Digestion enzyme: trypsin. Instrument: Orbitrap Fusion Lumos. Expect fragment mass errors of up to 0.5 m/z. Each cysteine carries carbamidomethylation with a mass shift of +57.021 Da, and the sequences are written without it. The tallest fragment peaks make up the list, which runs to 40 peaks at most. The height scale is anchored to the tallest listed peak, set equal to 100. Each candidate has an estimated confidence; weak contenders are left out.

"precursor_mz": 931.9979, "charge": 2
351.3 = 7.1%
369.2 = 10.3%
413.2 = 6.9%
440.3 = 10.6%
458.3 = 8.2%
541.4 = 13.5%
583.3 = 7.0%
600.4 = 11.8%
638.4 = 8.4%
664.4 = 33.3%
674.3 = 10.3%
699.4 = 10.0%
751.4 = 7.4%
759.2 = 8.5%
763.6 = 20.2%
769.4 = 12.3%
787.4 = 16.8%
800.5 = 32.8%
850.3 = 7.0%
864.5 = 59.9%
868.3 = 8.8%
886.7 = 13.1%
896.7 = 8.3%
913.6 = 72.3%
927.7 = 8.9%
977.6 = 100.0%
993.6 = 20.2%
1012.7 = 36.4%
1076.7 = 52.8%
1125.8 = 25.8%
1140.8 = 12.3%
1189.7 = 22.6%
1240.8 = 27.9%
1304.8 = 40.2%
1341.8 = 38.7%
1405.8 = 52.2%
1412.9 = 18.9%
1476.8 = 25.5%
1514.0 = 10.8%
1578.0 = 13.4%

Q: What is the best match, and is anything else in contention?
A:
- EGVTATDLVLTVTQM(+15.99)LR	99%

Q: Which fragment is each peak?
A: 369.2 = b4-H2O, 440.3 = b5-H2O, 458.3 = b5, 541.4 = b6-H2O, 664.4 = y5, 674.3 = b7, 763.6 = y6, 769.4 = b8-H2O, 787.4 = b8, 864.5 = y7, 977.6 = y8, 1076.7 = y9, 1189.7 = y10, 1304.8 = y11, 1405.8 = y12, 1476.8 = y13, 1578.0 = y14

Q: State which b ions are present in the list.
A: b5, b7 and b8.